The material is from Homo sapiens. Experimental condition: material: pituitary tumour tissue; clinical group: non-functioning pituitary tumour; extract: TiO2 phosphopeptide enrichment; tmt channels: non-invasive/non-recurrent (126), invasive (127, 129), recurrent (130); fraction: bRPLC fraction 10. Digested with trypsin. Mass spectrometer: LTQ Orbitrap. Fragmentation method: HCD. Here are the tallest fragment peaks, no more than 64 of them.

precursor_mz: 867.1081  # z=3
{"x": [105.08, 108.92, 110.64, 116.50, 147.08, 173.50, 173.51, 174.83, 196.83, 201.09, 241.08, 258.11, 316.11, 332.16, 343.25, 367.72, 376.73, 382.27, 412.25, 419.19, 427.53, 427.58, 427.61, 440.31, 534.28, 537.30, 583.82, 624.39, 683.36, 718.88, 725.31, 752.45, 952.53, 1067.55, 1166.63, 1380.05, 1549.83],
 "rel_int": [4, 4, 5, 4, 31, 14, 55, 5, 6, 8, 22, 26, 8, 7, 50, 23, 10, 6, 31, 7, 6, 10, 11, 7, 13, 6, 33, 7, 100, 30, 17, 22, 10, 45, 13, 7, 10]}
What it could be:
1. [TMT6plex]-LPPSQAEDVQAALVALM[Oxidation]SQEEQ, high
Formula: C108[13C]4H184N27[15N]O40S
Monoisotopic mass: 2598.3050 Da
Precursor error: -1.0 ppm
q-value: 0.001
Source protein: GDP-D-glucose phosphorylase 1 (GDPGP1, Q6ZNW5)
Residues: 364-385
Taxon: Homo sapiens
Fragment assignments: 147.08 [y1], 258.11 [y2-H2O], 316.11 [internal-AED], 332.16 [internal-ALM[Oxidation]], 343.25 [b1], 419.19 [internal-ALM[Oxidation]S], 440.31 [b2], 624.39 [b4], 752.45 [b5], 952.53 [b7], 1067.55 [b8], 1166.63 [b9], 1549.83 [b13]